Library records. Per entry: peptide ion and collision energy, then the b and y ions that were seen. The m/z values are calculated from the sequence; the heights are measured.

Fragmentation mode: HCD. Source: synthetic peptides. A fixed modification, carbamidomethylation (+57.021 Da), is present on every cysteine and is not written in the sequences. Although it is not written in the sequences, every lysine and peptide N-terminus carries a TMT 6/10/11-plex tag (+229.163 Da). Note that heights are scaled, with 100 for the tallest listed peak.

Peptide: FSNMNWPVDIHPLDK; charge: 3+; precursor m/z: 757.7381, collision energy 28
351.223 7 y(4)²⁺
376.276 9 y(1)
419.753 21 y(5)²⁺
476.295 15 y(6)²⁺
491.303 5 y(2)
533.808 4 y(7)²⁺
578.314 3 b(3)
604.387 5 y(3)
631.869 10 y(9)²⁺
701.440 100 y(4)
709.354 4 b(4)
724.909 2 y(10)²⁺
785.887 36 b(11)²⁺
823.397 14 b(5)
834.414 3 b(12)²⁺
838.498 10 y(5)
951.582 2 y(6)
1009.476 25 b(6)
1066.609 3 y(7)
1205.598 3 b(8)
1262.731 3 y(9)
1320.624 19 b(9)
1433.708 15 b(10)

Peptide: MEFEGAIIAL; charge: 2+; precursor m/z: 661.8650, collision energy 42
132.102 12 y(1)
203.139 10 y(2)
361.211 11 b(1)
490.253 23 b(2)
637.322 21 b(3)
766.364 18 b(4)
823.386 82 b(5)
894.423 100 b(6)
1007.507 15 b(7)

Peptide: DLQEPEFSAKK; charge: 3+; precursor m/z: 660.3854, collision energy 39
345.197 82 b(1)
367.270 6 y(2)²⁺
376.276 39 y(1)
402.789 8 y(3)²⁺
446.305 15 y(4)²⁺
458.281 42 b(2)
519.839 38 y(5)²⁺
584.361 4 y(6)²⁺
586.340 64 b(3)
632.887 100 y(7)²⁺
697.408 19 y(8)²⁺
715.382 93 b(4)
733.534 11 y(2)
761.438 8 y(9)²⁺
802.440 10 b(10)²⁺
804.571 11 y(3)
812.435 7 b(5)
817.980 14 y(10)²⁺
891.603 16 y(4)
941.478 24 b(6)
1038.671 8 y(5)
1264.767 15 y(7)

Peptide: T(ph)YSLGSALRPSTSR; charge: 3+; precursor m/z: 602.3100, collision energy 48
175.119 85 y(1)
262.151 14 y(2)
352.196 2 y(6)²⁺
363.199 8 y(3)
408.738 2 y(7)²⁺
411.184 8 b(1)
444.257 3 y(8)²⁺
450.231 19 y(4)
487.773 4 y(9)²⁺
516.283 8 y(10)²⁺
547.283 100 y(5)
572.825 6 y(11)²⁺
574.248 2 b(2)
616.341 11 y(12)²⁺
661.280 5 b(3)
697.873 6 y(13)²⁺
1031.559 2 y(10)

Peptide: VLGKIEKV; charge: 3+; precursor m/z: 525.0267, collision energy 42
329.239 100 b(1)
428.805 22 b(4)²⁺
442.323 36 b(2)
475.344 42 y(2)
485.347 11 b(5)²⁺
499.344 13 b(3)
537.868 6 y(5)²⁺
549.868 32 b(6)²⁺
566.379 44 y(6)²⁺
604.387 42 y(3)
622.921 91 y(7)²⁺
717.471 33 y(4)
1098.729 3 b(6)
1131.750 5 y(6)
1244.834 6 y(7)

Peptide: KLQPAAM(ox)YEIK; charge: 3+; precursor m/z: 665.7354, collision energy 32
294.218 3 b(1)²⁺
350.760 16 b(2)²⁺
376.276 34 y(1)
414.789 100 b(3)²⁺
463.315 6 b(4)²⁺
489.360 34 y(2)
498.834 56 b(5)²⁺
534.352 53 b(6)²⁺
584.318 12 y(8)²⁺
587.428 9 b(1)
607.870 25 b(7)²⁺
618.402 25 y(3)
689.402 9 b(8)²⁺
700.512 6 b(2)
753.923 12 b(9)²⁺
781.466 34 y(4)
810.465 3 b(10)²⁺
828.571 25 b(3)
928.501 9 y(5)
996.661 3 b(5)
999.538 6 y(6)
1067.698 6 b(6)
1167.628 12 y(8)

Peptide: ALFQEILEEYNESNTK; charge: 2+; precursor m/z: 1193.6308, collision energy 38
301.207 100 b(1)
376.276 44 y(1)
414.291 91 b(2)
477.323 32 y(2)
561.360 53 b(3)
591.366 20 y(3)
678.398 36 y(4)
689.418 41 b(4)
807.441 12 y(5)
818.461 80 b(5)
921.484 15 y(6)
931.545 35 b(6)
1044.629 19 b(7)
1084.547 14 y(7)
1173.672 14 b(8)
1213.590 9 y(8)
1302.714 8 b(9)
1342.632 9 y(9)
1455.716 9 y(10)
1465.778 2 b(10)
1568.801 3 y(11)
1579.821 1 b(11)
1697.843 1 y(12)

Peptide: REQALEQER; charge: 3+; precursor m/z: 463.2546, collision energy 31
175.119 100 y(1)
193.639 8 b(1)²⁺
258.161 16 b(2)²⁺
304.162 11 y(2)
322.190 15 b(3)²⁺
337.677 3 y(5)²⁺
357.708 16 b(4)²⁺
414.250 30 b(5)²⁺
432.220 41 y(3)
437.225 7 y(7)²⁺
478.772 61 b(6)²⁺
515.314 17 b(2)
542.801 51 b(7)²⁺
561.263 67 y(4)
607.322 95 b(8)²⁺
674.347 43 y(5)
745.384 19 y(6)
873.442 10 y(7)
956.536 6 b(6)
1002.485 4 y(8)

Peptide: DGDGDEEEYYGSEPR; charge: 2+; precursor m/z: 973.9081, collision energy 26
175.119 6 y(1)
272.172 100 y(2)
345.197 35 b(1)
401.214 2 y(3)
402.219 2 b(2)
488.246 2 y(4)
517.246 86 b(3)
545.268 7 y(5)
574.267 3 b(4)
689.294 55 b(5)
708.331 6 y(6)
818.337 13 b(6)
871.394 18 y(7)
947.379 14 b(7)
1000.437 12 y(8)
1076.422 24 b(8)
1129.480 9 y(9)
1239.485 14 b(9)
1258.522 37 y(10)
1373.549 2 y(11)
1402.548 11 b(10)
1430.571 57 y(12)
1459.570 2 b(11)
1545.598 3 y(13)
1546.602 6 b(12)
1602.619 19 y(14)
1675.645 36 b(13)

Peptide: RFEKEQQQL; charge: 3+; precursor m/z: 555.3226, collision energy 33
132.102 26 y(1)
193.639 10 b(1)²⁺
260.160 26 y(2)
267.173 3 b(2)²⁺
331.695 16 b(3)²⁺
386.271 6 b(1)
510.324 10 b(4)²⁺
574.845 100 b(5)²⁺
638.874 58 b(6)²⁺
702.904 100 b(7)²⁺
766.933 35 b(8)²⁺

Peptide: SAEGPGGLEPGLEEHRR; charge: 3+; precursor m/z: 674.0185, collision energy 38
175.119 39 y(1)
234.643 18 y(3)²⁺
299.164 9 y(4)²⁺
317.202 10 b(1)
331.220 3 y(2)
363.686 2 y(5)²⁺
388.239 11 b(2)
420.228 3 y(6)²⁺
448.738 4 y(7)²⁺
468.279 8 y(3)
497.265 100 y(8)²⁺
517.282 29 b(3)
561.786 4 y(9)²⁺
574.303 39 b(4)
597.322 5 y(4)
618.328 2 y(10)²⁺
646.839 2 y(11)²⁺
671.356 2 b(5)
675.350 1 y(12)²⁺
723.876 6 y(13)²⁺
726.364 4 y(5)
728.378 14 b(6)
752.387 18 y(14)²⁺
785.399 77 b(7)
816.908 5 y(15)²⁺
839.448 3 y(6)
852.427 7 y(16)²⁺
898.483 27 b(8)
923.468 13 b(16)²⁺
993.522 21 y(8)
1027.526 37 b(9)
1122.565 3 y(9)
1181.600 2 b(11)
1423.727 1 b(13)
1552.769 2 b(14)

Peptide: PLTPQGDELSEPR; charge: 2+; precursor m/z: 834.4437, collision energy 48
175.119 55 y(1)
272.172 100 y(2)
327.223 7 b(1)
401.214 1 y(3)
440.307 38 b(2)
488.246 3 y(4)
541.355 29 b(3)
601.330 8 y(5)
730.373 9 y(6)
766.466 2 b(5)
845.400 1 y(7)
902.421 1 y(8)
938.514 4 b(7)
1067.557 1 b(8)
1127.533 2 y(10)